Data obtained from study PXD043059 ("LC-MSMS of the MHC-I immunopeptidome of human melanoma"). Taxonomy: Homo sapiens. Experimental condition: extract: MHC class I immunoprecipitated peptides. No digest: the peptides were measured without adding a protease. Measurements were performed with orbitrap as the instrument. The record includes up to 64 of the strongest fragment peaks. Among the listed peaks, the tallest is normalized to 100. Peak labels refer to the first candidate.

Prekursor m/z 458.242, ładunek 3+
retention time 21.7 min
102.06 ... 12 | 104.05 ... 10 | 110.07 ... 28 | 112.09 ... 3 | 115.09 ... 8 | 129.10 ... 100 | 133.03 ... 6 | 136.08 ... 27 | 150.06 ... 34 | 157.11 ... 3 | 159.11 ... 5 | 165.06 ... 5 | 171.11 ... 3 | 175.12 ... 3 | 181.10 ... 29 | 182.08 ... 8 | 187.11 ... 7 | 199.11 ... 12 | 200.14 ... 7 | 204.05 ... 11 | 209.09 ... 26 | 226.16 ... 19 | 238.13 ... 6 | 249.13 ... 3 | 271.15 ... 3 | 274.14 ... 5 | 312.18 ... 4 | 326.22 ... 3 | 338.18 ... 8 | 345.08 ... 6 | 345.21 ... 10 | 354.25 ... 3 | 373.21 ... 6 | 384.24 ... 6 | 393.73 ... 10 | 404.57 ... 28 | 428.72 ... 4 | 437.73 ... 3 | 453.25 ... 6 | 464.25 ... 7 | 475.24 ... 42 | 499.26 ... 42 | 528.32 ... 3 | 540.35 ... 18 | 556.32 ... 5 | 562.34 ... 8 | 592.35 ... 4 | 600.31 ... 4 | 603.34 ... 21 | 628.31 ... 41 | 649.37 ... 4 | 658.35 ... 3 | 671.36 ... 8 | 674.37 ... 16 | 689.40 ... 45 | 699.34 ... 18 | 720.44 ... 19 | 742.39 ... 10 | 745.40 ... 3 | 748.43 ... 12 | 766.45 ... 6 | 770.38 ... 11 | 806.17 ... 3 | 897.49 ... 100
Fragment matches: 475.24 y3; 499.26 b4; 628.31 b5; 110.07 Imm-H; 136.08 Imm-Y; 603.34 y4; 699.34 b6; 674.37 y5; 102.06 Imm-E; 770.38 b7; 742.39 a7; 338.18 y2; 182.08 y1; 384.24 b3; 373.21 y6++; 238.13 y3++; 428.72 y7-H2O++; 600.31 a5; 112.09 Imm-R-NH3; 437.73 y7++
Best match: RNIDEAAKHRY (99%)
Modified residues: none
Elemental formula: C58H93N21O18
Theoretical neutral mass: 1371.7007 Da
Share of listed intensity explained: 34%
Backbone bonds with an ion: 8 of 10
From protein: Glycylpeptide N-tetradecanoyltransferase 2 (NMT2, O60551)
Position in protein: 109-119
Protein's organism: Homo sapiens
Measured neutral mass: 1371.704 Da
Residues whose order the peaks leave open: R1-I3
Probably co-isolated: EPPKKSVM/2 at m/z 458.25, with 150.06 y1; 249.13 y2; 464.25 y4; 592.35 y5; 689.40 y6; 766.45 b7